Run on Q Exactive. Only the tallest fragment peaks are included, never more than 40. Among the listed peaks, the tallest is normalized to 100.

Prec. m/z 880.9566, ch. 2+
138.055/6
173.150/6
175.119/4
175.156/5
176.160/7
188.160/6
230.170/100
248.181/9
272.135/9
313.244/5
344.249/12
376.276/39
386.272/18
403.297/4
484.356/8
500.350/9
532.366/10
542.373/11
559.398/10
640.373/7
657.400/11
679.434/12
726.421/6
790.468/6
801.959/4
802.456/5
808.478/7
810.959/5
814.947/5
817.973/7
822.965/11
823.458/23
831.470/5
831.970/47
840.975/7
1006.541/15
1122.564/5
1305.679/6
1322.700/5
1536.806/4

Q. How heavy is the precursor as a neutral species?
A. The expression (m/z − 1.00728) × 2 evaluates to 1759.899 Da.

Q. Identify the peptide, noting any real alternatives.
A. (tmt)-RRDS(ph)EEFGVK(tmt) [very strong, 99%]

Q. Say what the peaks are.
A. 230.170 tag ion; 376.276 y1; 386.272 b1; 532.366 y3; 542.373 b2; 640.373 b3-NH3; 657.400 b3; 679.434 y4; 726.421 b4-H3PO4; 790.468 y5-H2O; 808.478 y5; 831.970 parent-H3PO4²⁺; 1006.541 y7-H3PO4